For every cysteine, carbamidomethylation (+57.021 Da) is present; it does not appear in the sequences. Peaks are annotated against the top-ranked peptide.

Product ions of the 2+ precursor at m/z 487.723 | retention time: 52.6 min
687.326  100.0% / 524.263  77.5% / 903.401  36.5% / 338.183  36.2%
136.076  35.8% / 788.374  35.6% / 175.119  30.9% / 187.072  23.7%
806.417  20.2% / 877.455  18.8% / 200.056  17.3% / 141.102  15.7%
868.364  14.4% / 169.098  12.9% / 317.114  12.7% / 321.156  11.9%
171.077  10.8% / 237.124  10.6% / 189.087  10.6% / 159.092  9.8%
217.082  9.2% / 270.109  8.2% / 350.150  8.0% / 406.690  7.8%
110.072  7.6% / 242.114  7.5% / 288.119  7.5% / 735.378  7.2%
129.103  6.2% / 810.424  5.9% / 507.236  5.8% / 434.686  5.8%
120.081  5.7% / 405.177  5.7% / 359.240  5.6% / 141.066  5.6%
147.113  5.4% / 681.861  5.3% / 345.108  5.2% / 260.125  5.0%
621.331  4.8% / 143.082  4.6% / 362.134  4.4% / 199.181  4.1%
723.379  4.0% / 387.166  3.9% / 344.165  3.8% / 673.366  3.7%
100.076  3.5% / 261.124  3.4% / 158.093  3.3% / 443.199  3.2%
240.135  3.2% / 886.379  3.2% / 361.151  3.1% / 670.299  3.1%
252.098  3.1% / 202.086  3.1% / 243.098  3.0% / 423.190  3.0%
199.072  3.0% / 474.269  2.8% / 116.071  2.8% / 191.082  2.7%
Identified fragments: 687.326 is y4 | 524.263 is y3 | 903.401 is y6 | 338.183 is y2 | 136.076 is imm(Y) | 788.374 is y5 | 175.119 is y1 | 187.072 is b2 | 321.156 is y2-17 | 189.087 is int(N(+0.98)T-28) | 159.092 is imm(W) | 217.082 is int(N(+0.98)T) | 270.109 is b3-18 | 350.150 is int(YW) | 288.119 is b3 | 507.236 is y3-17 | 260.125 is a3 | 344.165 is y4^2+ | 158.093 is y1-17 | 443.199 is y6-18^2+ | 886.379 is y6-17 | 670.299 is y4-17 | 199.072 is int(N(+0.98)T-18)
Possible peptides:
#1 AN(+0.98)TYWYR, near certain, 99%
Mods: deamidation on N2
Chemical formula: C46H59N11O13
Bond coverage: 6 of 6
Source protein: Alpha-2-macroglobulin-like protein 1 (A2ML1, A8K2U0)
Taxon: Homo sapiens
Neutral mass: 973.431 Da
Order not shown by the fragments: none

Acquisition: The origin of the sample is Homo sapiens. The sample: material: saliva; clinical group: healthy; fraction: 1. Cleavage enzyme: trypsin. Peptide fragmentation: HCD.